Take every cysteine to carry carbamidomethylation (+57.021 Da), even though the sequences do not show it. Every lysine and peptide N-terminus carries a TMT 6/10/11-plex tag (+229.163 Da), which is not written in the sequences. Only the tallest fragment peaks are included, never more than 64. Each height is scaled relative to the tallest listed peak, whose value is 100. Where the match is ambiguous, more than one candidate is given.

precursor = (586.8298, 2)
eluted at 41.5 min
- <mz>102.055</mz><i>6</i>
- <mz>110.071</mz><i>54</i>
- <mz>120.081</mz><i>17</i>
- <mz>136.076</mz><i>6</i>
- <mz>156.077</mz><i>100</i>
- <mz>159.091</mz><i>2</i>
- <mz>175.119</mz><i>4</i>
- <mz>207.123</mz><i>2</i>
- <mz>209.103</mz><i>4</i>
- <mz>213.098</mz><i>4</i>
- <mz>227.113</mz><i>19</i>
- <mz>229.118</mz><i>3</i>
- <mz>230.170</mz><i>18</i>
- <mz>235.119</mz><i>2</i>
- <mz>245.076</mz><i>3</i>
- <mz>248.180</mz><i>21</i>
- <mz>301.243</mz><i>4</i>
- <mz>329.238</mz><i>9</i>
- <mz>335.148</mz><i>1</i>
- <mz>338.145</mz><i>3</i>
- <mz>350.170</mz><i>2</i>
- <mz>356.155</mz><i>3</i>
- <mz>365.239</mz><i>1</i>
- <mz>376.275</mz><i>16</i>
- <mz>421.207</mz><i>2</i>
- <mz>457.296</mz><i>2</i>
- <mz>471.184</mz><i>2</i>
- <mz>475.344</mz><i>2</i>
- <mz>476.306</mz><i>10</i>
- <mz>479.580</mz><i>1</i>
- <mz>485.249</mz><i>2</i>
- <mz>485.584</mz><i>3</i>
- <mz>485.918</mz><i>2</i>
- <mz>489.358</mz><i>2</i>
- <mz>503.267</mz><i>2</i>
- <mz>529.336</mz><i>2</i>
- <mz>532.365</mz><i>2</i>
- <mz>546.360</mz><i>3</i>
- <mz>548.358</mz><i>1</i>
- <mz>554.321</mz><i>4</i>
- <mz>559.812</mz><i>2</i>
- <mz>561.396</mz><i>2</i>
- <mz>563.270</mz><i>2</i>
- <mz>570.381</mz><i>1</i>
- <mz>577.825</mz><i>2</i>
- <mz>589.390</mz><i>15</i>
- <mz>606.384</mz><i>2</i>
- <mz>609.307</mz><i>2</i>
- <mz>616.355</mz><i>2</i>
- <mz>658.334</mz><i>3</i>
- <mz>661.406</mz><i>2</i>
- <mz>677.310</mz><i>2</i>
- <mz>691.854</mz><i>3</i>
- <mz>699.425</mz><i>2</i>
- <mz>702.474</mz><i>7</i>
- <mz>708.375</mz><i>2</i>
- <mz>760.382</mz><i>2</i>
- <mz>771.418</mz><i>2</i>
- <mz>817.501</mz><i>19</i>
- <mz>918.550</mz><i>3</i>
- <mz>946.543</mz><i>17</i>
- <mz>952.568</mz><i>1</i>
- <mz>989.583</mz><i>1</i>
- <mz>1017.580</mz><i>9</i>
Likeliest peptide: VFIIDEAH
Confidence in the match: high, 99%
Modified residues: only the fixed ones; Monoisotopic mass: 1171.6440 Da; Precursor mass error: +0.9 ppm; Cleavages seen: 7 of 7; From protein: DNA polymerase III subunit gamma/tau (dnaX, A0ABX6NKG0); Location: 121-128; Stretches of unproven order: none
Fragment ions:
156.077 → y1+
110.071 → imm(H)
817.501 → b5+
227.113 → y2+
230.170 → intact tag
120.081 → imm(F)
946.543 → b6+
589.390 → b3+
476.306 → b2+
1017.580 → b7+
329.238 → b1+
702.474 → b4+
102.055 → imm(E)
209.103 → y2-H2O+
301.243 → a1+
356.155 → y3+
338.145 → y3-H2O+
918.550 → a6+
245.076 → internal DE
229.118 → internal ID
561.396 → a3+
471.184 → y4+
577.825 → p-H2O++
989.583 → a7+

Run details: Species sampled: Oceanidesulfovibrio marinus. Experimental condition: run type: fraction series; strain: CS1; material: cells. The sample was digested using trypsin. MS instrument: Q Exactive Plus | fragmentation: HCD.